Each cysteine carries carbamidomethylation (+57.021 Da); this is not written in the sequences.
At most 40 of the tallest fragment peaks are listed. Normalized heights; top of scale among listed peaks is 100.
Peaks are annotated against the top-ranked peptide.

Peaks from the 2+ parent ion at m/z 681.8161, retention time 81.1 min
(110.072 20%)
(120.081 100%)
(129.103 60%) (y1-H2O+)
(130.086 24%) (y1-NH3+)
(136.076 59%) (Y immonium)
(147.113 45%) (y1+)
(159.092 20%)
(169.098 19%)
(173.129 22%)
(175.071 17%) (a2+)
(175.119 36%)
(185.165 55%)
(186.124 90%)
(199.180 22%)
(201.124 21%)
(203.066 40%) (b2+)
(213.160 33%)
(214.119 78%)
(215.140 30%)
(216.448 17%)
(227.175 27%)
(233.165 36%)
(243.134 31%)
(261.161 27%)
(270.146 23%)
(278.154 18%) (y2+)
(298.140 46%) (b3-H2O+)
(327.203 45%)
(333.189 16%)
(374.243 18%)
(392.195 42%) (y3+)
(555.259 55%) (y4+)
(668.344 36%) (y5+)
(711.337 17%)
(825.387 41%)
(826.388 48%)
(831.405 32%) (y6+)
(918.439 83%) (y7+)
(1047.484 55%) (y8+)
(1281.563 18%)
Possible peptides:
1. N(+0.98)SLESYLYNMK (98%)
Modified residues: deamidation on N1
Mass error: +0.2 ppm
Share of listed intensity explained: 40%
Backbone bonds with an ion: 9 of 10
Species: Ectocarpus siliculosus
Observed mass: 1361.618 Da
Residues the ladder does not order: N1-S2

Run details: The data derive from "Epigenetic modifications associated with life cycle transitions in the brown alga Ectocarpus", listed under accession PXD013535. The sample is from Ectocarpus siliculosus. Recorded for this sample: strain: Ec32; material: histones from isolated nuclei; extract: acid-extracted histones, SDS-PAGE gel band, protease digest. Proteolysis was carried out with trypsin. Setup: Q Exactive HF-X, HCD.